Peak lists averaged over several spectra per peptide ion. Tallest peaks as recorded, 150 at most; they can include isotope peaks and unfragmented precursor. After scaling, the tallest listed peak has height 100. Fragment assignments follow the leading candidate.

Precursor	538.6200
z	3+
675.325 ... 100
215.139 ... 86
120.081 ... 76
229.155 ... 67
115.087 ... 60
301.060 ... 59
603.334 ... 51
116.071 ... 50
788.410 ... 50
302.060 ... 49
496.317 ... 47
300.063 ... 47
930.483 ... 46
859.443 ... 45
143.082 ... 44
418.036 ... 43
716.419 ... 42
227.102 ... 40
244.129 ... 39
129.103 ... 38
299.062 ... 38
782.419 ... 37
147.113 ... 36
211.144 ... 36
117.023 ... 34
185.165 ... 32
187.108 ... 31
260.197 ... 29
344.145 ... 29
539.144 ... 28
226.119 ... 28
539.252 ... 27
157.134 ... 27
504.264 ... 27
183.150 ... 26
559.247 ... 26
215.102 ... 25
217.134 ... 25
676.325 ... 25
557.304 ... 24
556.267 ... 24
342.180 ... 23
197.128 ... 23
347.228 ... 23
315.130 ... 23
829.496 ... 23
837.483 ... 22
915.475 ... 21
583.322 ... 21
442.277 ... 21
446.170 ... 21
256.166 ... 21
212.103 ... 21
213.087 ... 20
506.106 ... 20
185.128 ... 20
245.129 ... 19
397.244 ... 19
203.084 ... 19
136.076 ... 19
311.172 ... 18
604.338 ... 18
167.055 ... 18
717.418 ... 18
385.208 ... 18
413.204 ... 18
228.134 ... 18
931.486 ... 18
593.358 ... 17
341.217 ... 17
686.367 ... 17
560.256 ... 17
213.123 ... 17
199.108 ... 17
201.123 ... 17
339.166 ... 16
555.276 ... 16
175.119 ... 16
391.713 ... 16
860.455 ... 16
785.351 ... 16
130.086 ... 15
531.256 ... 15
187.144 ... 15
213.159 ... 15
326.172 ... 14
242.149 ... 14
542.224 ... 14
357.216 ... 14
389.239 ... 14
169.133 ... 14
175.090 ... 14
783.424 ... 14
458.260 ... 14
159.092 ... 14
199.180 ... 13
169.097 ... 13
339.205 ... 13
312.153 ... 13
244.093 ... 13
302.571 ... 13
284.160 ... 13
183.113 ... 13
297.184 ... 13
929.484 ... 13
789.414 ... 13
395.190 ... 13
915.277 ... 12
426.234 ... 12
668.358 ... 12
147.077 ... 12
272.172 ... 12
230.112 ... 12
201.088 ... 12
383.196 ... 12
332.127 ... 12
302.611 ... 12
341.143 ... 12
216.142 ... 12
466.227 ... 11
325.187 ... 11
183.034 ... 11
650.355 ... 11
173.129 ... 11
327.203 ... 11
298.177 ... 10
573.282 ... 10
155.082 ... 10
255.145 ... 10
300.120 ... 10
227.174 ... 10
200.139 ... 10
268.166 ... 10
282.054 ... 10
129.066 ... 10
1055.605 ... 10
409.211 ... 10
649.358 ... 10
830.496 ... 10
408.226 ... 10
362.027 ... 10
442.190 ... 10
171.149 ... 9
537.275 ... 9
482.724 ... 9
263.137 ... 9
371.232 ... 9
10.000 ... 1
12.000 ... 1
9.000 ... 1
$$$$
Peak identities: 147.113 (y1+ +K), 260.197 (y2+ +L), 389.239 (y3+ +E), 504.264 (y4+ +D), 603.334 (y5+ +V), 716.419 (y6+ +L), 829.496 (y7+ +I), 1055.605 (y9+ +PE), 203.084 (b2+ +MA), 332.127 (b3+ +E), 446.170 (b4+ +N), 785.351 (b7+ +IPE), 129.103 (y1-H2O+), 130.086 (y1-NH3+), 371.232 (y3-H2O+), 542.224 (b5-NH3+), 175.090 (a2+), 604.338 (y5+ iso1), 717.418 (y6+ iso1), 830.496 (y7+ iso1)
Proposed peptide: MAENIPEILVDELK
Match probability: 90%
Modifications: none
Calculated mass: 1612.8382 Da
Share of listed intensity explained: 13%
Bond coverage: 11 of 13

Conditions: The sample was obtained from Escherichia coli. The data were collected using HCD fragmentation.